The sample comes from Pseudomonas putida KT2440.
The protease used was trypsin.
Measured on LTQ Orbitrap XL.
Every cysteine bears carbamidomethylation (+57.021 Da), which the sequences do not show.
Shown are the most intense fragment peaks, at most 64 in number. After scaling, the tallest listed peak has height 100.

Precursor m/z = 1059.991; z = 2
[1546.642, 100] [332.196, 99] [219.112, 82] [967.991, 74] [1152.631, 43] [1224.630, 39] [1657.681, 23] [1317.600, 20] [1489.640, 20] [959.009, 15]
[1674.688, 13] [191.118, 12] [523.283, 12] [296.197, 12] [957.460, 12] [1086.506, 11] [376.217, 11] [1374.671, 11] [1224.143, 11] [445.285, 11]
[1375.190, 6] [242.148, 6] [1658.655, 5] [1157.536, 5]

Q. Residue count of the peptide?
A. 20 residues.

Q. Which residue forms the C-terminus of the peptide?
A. Lysine, written K.

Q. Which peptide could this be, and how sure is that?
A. AFLLQGGDCAESFAEFSAAK
Assignment confidence: 99%

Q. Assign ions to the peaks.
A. {"y4": 376.22, "y5 +F": 523.28, "y9": 957.46, "y10 +E": 1086.51, "y11 +A": 1157.54, "y12 +C": 1317.60, "y14 +GD": 1489.64, "y15 +G": 1546.64, "y16 +Q": 1674.69, "b2 +AF": 219.11, "b3 +L": 332.20, "b4 +L": 445.29, "y16-NH3": 1657.68, "a2": 191.12, "int. LQ": 242.15}

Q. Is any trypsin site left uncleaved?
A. It has none.

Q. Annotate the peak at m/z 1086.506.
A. m/z 1086.506 represents y10, namely the last 10 residues (ESFAEFSAAK), charge 1+.

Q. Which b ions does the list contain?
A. b2, b3 and b4.